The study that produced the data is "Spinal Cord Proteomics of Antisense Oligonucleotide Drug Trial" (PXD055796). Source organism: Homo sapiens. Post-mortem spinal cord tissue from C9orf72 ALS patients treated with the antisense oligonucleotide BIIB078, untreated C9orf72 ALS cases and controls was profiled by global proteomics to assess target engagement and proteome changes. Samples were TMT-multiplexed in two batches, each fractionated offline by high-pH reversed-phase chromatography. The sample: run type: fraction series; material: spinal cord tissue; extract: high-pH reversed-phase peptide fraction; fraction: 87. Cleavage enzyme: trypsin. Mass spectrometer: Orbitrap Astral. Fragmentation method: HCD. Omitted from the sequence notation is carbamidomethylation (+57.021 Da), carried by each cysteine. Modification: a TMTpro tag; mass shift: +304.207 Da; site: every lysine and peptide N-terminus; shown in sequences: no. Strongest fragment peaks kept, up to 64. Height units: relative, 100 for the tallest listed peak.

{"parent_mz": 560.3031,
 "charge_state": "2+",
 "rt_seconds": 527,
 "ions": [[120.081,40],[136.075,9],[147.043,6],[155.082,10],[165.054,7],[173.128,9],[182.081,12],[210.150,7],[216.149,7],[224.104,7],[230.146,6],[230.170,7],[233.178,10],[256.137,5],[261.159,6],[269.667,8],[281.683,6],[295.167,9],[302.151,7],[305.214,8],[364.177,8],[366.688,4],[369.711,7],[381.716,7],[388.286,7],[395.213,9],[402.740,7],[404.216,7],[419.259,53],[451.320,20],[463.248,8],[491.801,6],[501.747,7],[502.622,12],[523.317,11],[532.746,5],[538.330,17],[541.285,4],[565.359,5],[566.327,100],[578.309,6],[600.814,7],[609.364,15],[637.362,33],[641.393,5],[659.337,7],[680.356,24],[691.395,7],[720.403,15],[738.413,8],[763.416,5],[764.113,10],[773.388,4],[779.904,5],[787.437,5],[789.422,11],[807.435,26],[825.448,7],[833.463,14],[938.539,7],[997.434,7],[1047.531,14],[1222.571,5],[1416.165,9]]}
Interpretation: NFATSLY
Chance of being right: 98%
Lower-ranked matches: none in contention
Elemental formula: C46[13C]7H79N9[15N]2O15
Monoisotopic mass: 1118.5933 Da
Matched intensity: 48%
Protein: Annexin A5 (ANXA5, P08758)
Species: Homo sapiens
Precursor neutral mass: 1118.592 Da
Termini: one end was not made by the enzyme
Order not shown by the fragments: none
Marked peaks:
  566.327 b2
  419.259 b1
  120.081 Imm-F
  637.362 b3
  807.435 b5-H2O
  538.330 a2
  609.364 a3
  720.403 b4-H2O
  182.081 y1
  136.075 Imm-Y
  295.167 y2
  738.413 b4
  305.214 whole tag
  938.539 b6
  825.448 b5